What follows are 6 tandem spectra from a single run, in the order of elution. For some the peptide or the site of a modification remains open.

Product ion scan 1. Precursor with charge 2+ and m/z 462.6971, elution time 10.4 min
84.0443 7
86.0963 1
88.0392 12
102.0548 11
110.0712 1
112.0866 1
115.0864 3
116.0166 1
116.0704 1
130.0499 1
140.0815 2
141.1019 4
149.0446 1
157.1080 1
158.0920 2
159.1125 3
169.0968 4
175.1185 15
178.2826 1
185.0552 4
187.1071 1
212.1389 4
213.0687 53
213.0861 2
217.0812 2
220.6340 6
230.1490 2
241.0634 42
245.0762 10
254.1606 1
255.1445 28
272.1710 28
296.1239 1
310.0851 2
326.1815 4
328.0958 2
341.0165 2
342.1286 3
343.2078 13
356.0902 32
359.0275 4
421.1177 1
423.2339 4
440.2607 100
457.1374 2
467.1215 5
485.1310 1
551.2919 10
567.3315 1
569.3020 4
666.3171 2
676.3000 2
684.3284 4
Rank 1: C(pyrocam)PDEPAPR
P(correct): 75%
Also possible: other - 25%
Ion assignments: 84.0443 (immonium E-H2O); 88.0392 (immonium D); 102.0548 (immonium E); 112.0866 (immonium R-NH3); 116.0166 (a1+); 141.1019 (internal-PA-CO); 157.1080 (y1-H2O+); 158.0920 (y1-NH3+); 169.0968 (internal-PA); 175.1185 (y1+); 213.0687 (a2+); 213.0861 (internal-PD); 217.0812 (internal-DE-CO); 220.6340 (y4++); 241.0634 (b2+); 245.0762 (internal-DE); 254.1606 (y2-H2O+); 255.1445 (y2-NH3+); 272.1710 (y2+); 326.1815 (y3-NH3+); 328.0958 (a3+); 342.1286 (internal-PDE); 343.2078 (y3+); 356.0902 (b3+); 423.2339 (y4-NH3+); 440.2607 (y4+); 457.1374 (a4+); 467.1215 (b4-H2O+); 485.1310 (b4+); 551.2919 (y5-H2O+); 569.3020 (y5+); 666.3171 (y6-H2O+); 684.3284 (y6+)

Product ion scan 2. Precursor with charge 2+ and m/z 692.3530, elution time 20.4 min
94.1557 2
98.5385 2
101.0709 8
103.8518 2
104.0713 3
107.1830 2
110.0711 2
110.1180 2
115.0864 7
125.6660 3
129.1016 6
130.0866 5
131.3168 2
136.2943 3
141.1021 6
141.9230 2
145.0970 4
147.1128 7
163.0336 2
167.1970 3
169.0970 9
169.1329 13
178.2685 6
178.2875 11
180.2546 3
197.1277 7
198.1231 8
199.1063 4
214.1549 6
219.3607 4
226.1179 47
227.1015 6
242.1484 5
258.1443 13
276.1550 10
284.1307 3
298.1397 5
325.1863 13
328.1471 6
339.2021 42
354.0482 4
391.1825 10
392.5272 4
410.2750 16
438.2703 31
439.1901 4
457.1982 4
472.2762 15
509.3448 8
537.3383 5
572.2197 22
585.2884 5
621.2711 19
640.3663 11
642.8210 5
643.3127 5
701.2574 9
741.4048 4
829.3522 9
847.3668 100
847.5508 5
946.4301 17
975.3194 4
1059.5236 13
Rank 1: VPQLVPETEDEK
P(correct): 99%
Also possible: none
Ion assignments: 101.0709 (immonium Q); 129.1016 (y1-H2O+); 130.0866 (y1-NH3+); 147.1128 (y1+); 169.1329 (a2+); 197.1277 (b2+); 198.1231 (internal-PQ-CO); 199.1063 (internal-PE-CO); 214.1549 (internal-QL-CO); 226.1179 (internal-PQ); 227.1015 (internal-PE); 242.1484 (internal-QL); 258.1443 (y2-H2O+); 276.1550 (y2+); 325.1863 (b3+); 328.1471 (internal-PET); 339.2021 (internal-PQL); 391.1825 (y3+); 410.2750 (a4+); 438.2703 (b4+); 509.3448 (a5+); 537.3383 (b5+); 572.2197 (internal-PETED); 585.2884 (y10-H2O++); 621.2711 (y5+); 642.8210 (y11++); 701.2574 (internal-PETEDE); 829.3522 (y7-H2O+); 847.3668 (y7+); 946.4301 (y8+); 1059.5236 (y9+)

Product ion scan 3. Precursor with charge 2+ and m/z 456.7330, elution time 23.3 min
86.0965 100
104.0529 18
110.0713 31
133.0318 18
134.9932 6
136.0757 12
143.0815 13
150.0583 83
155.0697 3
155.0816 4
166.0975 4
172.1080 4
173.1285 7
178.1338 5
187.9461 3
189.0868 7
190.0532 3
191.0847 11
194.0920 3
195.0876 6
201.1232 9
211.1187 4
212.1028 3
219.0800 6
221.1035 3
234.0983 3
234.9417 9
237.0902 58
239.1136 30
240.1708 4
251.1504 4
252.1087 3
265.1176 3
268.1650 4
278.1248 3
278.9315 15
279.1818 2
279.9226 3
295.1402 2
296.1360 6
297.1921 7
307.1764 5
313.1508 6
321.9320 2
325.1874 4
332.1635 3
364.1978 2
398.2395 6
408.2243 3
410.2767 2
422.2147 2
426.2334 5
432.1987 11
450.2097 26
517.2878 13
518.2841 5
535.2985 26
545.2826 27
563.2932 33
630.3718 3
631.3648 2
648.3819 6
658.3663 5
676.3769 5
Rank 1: HTGPGILSM
P(correct): 95%
Also possible: HTGPGLLSM - 5%
The I/L forms fit the peaks equally well.
Ion assignments for the first candidate: 86.0965 (immonium L/I); 104.0529 (immonium M); 110.0713 (immonium H); 150.0583 (y1+); 155.0816 (internal-GP); 173.1285 (internal-LS-CO); 201.1232 (internal-LS); 211.1187 (a2+); 212.1028 (internal-GPG); 219.0800 (y2-H2O+); 221.1035 (b2-H2O+); 237.0902 (y2+); 239.1136 (b2+); 268.1650 (internal-PGI); 278.1248 (b3-H2O+); 296.1360 (b3+); 313.1508 (internal-TGPG); 325.1874 (internal-GPGI); 332.1635 (y3-H2O+); 422.2147 (a5+); 432.1987 (b5-H2O+); 450.2097 (b5+); 535.2985 (a6+); 545.2826 (b6-H2O+); 563.2932 (b6+); 648.3819 (a7+); 658.3663 (b7-H2O+); 676.3769 (b7+)

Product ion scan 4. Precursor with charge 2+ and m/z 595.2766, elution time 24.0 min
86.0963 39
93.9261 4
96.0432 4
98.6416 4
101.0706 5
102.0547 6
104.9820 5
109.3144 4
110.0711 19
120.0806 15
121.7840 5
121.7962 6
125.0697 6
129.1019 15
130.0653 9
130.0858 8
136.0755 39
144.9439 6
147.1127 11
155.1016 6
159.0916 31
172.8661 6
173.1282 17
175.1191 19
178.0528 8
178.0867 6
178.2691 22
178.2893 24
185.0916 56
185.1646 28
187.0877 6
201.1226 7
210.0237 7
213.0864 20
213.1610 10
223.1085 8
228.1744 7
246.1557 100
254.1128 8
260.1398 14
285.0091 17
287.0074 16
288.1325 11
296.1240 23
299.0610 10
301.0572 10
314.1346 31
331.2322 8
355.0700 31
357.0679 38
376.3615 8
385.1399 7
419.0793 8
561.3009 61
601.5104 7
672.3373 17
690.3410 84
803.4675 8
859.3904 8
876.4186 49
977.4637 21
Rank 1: DPTWESLDAR
P(correct): 99%
Also possible: none
Ion assignments: 86.0963 (immonium L/I); 102.0547 (immonium E); 159.0916 (immonium W); 173.1282 (internal-SL-CO); 175.1191 (y1+); 185.0916 (a2+); 201.1226 (internal-SL); 213.0864 (b2+); 246.1557 (y2+); 260.1398 (internal-TW-CO); 288.1325 (internal-TW); 296.1240 (b3-H2O+); 314.1346 (b3+); 561.3009 (y5+); 672.3373 (y6-H2O+); 690.3410 (y6+); 859.3904 (y7-NH3+); 876.4186 (y7+); 977.4637 (y8+)

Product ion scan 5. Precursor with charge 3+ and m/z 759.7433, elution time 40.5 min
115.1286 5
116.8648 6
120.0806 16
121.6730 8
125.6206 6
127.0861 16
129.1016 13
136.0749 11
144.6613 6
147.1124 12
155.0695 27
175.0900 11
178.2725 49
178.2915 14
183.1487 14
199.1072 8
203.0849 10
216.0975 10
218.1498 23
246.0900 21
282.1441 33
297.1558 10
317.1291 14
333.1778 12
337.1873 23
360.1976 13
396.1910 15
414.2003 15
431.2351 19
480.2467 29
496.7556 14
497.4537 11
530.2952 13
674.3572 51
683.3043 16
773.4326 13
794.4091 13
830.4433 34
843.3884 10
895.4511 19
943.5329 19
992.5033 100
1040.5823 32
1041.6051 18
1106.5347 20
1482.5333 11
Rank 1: VLLQTPAQAGEEPLGVGSVAAGGR
P(correct): 90%
Also possible: none
Ion assignments: 297.1558 (internal-PAQ); 360.1976 (y4+); 431.2351 (y5+); 530.2952 (y6+); 674.3572 (y8+); 773.4326 (y9+); 830.4433 (y10+); 943.5329 (y11+); 1040.5823 (y12+)

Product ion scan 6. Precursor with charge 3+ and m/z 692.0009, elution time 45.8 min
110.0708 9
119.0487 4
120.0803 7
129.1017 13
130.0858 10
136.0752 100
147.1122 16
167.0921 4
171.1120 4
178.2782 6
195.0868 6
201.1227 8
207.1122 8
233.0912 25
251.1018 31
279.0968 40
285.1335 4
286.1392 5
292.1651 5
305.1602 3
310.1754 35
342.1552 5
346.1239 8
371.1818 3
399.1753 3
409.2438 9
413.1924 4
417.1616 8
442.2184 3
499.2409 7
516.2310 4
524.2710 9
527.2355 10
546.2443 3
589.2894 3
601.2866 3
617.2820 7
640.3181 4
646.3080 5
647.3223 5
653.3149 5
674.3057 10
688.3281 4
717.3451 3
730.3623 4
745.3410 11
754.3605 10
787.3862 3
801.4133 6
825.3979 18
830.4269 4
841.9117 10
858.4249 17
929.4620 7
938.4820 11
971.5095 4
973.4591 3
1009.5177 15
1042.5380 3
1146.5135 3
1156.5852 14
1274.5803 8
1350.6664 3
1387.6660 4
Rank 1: DEATVRMAVQDAVDALMQ(-nh3)K
P(correct): 35%
Also possible: other - 65%
Ion assignments: 129.1017 (y1-H2O+); 130.0858 (y1-NH3+); 147.1122 (y1+); 417.1616 (b4+); 516.2310 (b5+); 688.3281 (y6+); 787.3862 (y7+); 858.4249 (y8+); 973.4591 (b9+)

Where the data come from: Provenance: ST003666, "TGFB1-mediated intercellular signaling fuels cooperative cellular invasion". Material from Homo sapiens was analysed. The study asks how leader and follower cell subpopulations, isolated from a collectively invading cancer cell population by image-guided selection (SaGA), communicate during cooperative invasion. Conditioned media from the two subpopulations were compared by label-free proteomics to define differences in their secreted proteins. The digesting enzyme was trypsin. MS2 spectra: HCD, acquired on Thermo Orbitrap Fusion Lumos Tribrid.